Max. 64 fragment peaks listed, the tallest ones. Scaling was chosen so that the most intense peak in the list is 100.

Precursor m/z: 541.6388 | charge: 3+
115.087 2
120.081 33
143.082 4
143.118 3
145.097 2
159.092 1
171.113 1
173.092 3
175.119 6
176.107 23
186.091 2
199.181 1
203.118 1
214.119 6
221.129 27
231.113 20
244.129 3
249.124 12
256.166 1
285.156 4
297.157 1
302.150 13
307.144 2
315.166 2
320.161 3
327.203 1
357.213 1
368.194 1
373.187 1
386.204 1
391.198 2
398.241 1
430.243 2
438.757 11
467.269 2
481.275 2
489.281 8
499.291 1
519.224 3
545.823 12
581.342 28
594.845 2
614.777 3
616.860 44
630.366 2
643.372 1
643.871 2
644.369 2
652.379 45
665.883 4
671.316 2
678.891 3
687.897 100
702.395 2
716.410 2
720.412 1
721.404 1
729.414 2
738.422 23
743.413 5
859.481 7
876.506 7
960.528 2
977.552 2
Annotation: 175.119 (y1) | 876.506 (y7) | 438.757 (y7++) | 977.552 (y8) | 489.281 (y8++) | 545.823 (y9++) | 581.342 (y10++) | 616.860 (y11++) | 652.379 (y12++) | 687.897 (y13++) | 738.422 (y14++) | 249.124 (b2) | 320.161 (b3) | 391.198 (b4) | 859.481 (y7-NH3) | 430.243 (y7-NH3++) | 960.528 (y8-NH3) | 643.372 (y12-H2O++) | 643.871 (y12-NH3++) | 678.891 (y13-H2O++) | 729.414 (y14-H2O++) | 231.113 (b2-H2O) | 302.150 (b3-H2O) | 373.187 (b4-H2O) | 221.129 (a2) | 115.087 (internal-AA-CO) | 143.082 (internal-AA) | 145.097 (internal-TA-CO) | 173.092 (internal-TA) | 214.119 (internal-AAA) | 244.129 (internal-TAA) | 256.166 (internal-AAL) | 285.156 (internal-AAAA) | 315.166 (internal-TAAA) | 327.203 (internal-AAAL) | 357.213 (internal-AALT) | 702.395 (internal-PFTVTR) | 120.081 (imm. F) | 644.369 (y12-NH3++ M+1)
Potential peptides:
1. FTAAAALTPFTVTRR (prob. 0.99)
PTMs: none; Monoisotopic mass: 1621.8940 Da; Precursor mass error: +0.3 ppm; Share of listed intensity explained: 86%; Observed mass: 1621.895 Da

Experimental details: Recorded for this sample: run type: standard. For these spectra the fragmentation method was HCD. Material: synthetic peptides.